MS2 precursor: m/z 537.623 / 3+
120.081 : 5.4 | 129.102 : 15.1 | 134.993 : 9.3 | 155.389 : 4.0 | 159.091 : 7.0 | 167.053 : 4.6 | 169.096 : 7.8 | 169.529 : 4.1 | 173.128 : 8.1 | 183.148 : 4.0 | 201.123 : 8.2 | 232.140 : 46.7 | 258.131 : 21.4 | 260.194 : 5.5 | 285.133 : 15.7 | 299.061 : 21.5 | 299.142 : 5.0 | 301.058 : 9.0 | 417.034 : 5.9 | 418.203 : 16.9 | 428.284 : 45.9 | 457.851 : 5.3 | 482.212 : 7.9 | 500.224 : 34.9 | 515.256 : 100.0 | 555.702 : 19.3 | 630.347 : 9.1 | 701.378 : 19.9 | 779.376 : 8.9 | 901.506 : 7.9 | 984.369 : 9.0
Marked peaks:
ion	m/z
y4	428.28
b4	500.22
y7	701.38
b2	285.13
y1-18	129.10
y6	630.35
b7-18	779.38
y9	901.51
b4-18	482.21
y2	260.19
Imm-F	120.08
b5^2	299.14
Best match: FHSQPLSLASDPALK [0.99]
Chemical formula: C73H115N19O22
Calculated monoisotopic mass: 1609.8464 Da
Matched intensity: 37%
Backbone bonds with an ion: 8 of 14
Residues the ladder does not order: F1-H2, S3-Q4, S7-L8, S10-D11, P12-A13, L14-K15

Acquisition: Source organism: Xenopus laevis. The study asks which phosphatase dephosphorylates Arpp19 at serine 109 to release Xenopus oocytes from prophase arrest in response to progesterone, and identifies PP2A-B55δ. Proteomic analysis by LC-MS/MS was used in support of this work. Digest: trypsin. Instrument: Q Exactive Plus.